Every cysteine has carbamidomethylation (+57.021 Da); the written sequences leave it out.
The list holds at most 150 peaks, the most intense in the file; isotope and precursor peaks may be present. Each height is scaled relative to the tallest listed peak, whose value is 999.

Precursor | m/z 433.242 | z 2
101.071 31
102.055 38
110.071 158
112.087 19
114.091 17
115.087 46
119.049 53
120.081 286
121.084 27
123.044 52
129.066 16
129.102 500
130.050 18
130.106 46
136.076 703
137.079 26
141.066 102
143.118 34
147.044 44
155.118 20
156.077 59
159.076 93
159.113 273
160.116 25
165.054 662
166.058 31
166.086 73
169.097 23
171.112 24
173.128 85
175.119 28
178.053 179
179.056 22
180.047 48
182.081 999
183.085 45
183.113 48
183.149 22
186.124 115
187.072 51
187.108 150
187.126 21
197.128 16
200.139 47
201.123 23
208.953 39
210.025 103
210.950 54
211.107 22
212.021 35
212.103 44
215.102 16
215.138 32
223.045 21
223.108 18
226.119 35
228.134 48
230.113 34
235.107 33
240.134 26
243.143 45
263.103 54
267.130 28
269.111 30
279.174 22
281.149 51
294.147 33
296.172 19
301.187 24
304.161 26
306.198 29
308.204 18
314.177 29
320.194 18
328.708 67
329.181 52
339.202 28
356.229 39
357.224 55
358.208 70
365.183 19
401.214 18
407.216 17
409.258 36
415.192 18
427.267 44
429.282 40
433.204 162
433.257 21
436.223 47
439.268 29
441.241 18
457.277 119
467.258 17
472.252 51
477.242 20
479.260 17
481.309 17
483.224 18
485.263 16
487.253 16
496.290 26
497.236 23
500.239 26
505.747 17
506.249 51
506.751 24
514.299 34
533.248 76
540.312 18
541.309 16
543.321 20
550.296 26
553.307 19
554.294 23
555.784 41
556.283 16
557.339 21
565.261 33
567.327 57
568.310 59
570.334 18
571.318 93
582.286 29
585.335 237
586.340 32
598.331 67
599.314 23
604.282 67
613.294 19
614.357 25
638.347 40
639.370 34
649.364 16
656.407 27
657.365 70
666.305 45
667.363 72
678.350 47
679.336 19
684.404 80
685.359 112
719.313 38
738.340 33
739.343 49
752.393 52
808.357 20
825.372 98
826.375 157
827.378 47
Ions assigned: y1 at 182.081, y2 at 281.149, y6 at 638.347, y7 at 752.393, b2 at 228.134, b3 at 356.229, b4 at 427.267, b5 at 514.299, b6 at 585.335, b7 at 684.404, b2-NH3 at 211.107, b3-NH3 at 339.202, b4-H2O at 409.258, b5-H2O at 496.290, b6-H2O at 567.327, b6-NH3 at 568.310, a2 at 200.139, a6 at 557.339, a7 at 656.407, internal ASA-H2O at 212.103, internal ASA at 230.113, internal ASAV at 329.181, internal KASA at 358.208, internal NKAS at 401.214, immonium Y at 136.076, immonium Y 13C at 137.079, y1 13C at 183.085, b6 13C at 586.340
Interpretation: LNKASAVY (confidence 99%)
Modifications: none
Monoisotopic mass: 864.4705 Da
Source protein: Lysophospholipase-like protein 1 (LYPLAL1, Q5VWZ2)
Protein positions: 151-158
Precursor neutral mass: 864.469 Da

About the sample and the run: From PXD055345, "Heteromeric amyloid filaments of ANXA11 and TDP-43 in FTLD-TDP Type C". The sample analysed here came from Homo sapiens. Experimental condition: material: prefrontal cortex, sarkosyl-insoluble filament extract; clinical group: FTLD-TDP type C; extract: sarkosyl-insoluble, chymotrypsin digest; fraction: 1. Digestion enzyme: chymotrypsin. Spectra were recorded on Q Exactive Plus using HCD fragmentation.